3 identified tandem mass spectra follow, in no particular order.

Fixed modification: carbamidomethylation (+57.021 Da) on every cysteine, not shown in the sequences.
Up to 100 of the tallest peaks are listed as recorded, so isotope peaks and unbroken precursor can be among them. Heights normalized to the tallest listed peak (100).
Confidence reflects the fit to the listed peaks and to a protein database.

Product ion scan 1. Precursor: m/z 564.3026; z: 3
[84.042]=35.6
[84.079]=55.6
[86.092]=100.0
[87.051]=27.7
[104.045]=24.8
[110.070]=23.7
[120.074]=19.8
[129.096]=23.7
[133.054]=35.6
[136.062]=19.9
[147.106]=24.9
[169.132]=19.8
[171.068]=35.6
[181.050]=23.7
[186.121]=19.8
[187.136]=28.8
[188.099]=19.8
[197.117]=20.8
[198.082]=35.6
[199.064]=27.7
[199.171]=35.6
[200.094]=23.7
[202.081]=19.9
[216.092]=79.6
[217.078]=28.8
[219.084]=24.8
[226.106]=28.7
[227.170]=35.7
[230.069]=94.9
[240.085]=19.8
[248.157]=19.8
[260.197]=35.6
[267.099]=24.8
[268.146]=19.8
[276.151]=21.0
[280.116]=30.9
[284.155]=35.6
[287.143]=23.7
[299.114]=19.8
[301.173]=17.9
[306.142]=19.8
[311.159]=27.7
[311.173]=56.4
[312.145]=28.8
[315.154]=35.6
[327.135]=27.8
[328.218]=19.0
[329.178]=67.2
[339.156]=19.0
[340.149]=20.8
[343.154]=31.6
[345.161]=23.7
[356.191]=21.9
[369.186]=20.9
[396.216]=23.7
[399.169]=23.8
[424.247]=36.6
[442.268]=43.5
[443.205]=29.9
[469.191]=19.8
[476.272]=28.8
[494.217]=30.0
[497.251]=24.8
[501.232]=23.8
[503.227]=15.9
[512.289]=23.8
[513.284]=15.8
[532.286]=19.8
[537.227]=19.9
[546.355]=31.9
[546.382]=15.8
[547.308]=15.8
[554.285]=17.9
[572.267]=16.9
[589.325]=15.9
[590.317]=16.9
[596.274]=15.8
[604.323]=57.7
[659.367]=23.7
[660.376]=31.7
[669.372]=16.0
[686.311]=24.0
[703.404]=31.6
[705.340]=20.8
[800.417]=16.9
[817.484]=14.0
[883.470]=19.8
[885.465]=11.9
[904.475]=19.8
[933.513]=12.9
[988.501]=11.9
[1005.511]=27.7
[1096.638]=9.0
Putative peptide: NTILIMTSNVGASELK
Match confidence: 99%
Competing matches: n/a
Identified fragments: {"260.197": "y2", "476.272": "y4", "547.308": "y5", "604.323": "y6", "703.404": "y7", "904.475": "y9", "1005.511": "y10", "329.178": "b3", "442.268": "b4", "988.501": "b9", "186.121": "y3-H2O²⁺", "800.417": "y8-NH3", "311.173": "b3-H2O", "669.372": "b6-NH3"}

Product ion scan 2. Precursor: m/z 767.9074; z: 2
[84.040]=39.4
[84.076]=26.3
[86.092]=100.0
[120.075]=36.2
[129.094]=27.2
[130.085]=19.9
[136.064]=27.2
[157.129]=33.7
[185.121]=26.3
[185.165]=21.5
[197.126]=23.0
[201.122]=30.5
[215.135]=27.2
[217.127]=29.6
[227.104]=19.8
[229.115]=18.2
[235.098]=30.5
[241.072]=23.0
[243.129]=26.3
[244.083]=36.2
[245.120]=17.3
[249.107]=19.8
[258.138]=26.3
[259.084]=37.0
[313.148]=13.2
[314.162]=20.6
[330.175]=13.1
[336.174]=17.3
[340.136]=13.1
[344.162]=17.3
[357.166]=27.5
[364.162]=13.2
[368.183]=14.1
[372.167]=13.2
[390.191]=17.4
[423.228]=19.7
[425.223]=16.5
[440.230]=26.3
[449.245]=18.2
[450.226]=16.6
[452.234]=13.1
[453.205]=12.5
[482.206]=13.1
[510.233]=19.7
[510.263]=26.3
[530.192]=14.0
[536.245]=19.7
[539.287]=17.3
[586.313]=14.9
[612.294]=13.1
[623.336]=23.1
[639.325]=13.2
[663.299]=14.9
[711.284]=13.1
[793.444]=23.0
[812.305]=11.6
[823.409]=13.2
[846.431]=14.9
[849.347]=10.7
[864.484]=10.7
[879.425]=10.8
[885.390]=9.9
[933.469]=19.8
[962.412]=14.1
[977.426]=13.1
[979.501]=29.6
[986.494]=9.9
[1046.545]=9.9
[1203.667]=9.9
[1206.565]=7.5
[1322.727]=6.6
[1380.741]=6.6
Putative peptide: ALEEIDAGLLSFEK
Match confidence: 90%
Competing matches: n/a
Identified fragments: {"423.228": "y3", "510.263": "y4", "623.336": "y5", "793.444": "y7", "864.484": "y8", "979.501": "y9", "130.085": "y1-NH3"}

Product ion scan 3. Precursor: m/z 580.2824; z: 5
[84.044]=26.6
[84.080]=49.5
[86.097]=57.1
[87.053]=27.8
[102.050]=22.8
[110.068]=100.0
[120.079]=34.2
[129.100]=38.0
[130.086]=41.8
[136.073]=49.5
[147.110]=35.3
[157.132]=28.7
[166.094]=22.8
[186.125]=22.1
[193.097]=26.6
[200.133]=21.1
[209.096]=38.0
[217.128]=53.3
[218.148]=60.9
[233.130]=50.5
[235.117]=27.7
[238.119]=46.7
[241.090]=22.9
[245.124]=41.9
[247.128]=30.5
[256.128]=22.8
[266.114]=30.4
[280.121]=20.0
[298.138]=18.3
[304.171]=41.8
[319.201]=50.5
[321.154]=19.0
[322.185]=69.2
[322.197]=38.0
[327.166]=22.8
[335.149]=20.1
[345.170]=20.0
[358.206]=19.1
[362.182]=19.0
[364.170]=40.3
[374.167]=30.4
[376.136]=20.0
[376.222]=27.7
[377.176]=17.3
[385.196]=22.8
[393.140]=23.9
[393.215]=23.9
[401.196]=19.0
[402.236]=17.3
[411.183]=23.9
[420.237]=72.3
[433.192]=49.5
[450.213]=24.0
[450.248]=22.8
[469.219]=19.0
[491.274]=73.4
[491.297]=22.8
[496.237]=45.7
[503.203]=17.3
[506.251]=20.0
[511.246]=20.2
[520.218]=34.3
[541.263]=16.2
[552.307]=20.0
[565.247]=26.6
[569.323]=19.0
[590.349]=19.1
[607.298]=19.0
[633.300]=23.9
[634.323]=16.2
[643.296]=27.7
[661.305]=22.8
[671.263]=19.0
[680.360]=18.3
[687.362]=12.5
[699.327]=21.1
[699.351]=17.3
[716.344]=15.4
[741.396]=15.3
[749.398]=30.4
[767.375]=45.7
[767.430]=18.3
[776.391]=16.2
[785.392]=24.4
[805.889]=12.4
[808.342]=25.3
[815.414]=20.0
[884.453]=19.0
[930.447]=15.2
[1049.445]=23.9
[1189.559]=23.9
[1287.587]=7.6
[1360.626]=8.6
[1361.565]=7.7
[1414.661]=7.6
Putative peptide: AIHAGFTSVM[Oxidation]IDASHHPFEENVATTAK
Match confidence: 90%
Competing matches: n/a
Identified fragments: {"147.110": "y1", "218.148": "y2", "319.201": "y3", "420.237": "y4", "491.274": "y5", "590.349": "y6", "322.185": "b3", "393.215": "b4", "450.248": "b5", "785.392": "b8", "884.453": "b9", "129.100": "y1-H2O", "130.086": "y1-NH3", "402.236": "y4-H2O", "687.362": "y7-NH3", "815.414": "y8-H2O", "1189.559": "y11-NH3", "304.171": "b3-H2O", "680.360": "b7-H2O", "767.375": "b8-H2O", "157.132": "a2", "374.167": "internal PFE", "433.192": "internal ASHH", "84.044": "immonium E-H2O", "84.080": "immonium K-NH3", "86.097": "immonium L/I", "110.068": "immonium H", "120.079": "immonium F"}

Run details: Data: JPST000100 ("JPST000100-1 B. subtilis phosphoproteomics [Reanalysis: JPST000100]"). The biological material was derived from Bacillus subtilis. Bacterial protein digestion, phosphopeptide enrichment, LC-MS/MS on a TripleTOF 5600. Sample details: extract: phosphopeptide enrichment. Enzymatic digestion was performed using trypsin. Which instrument? TripleTOF 5600.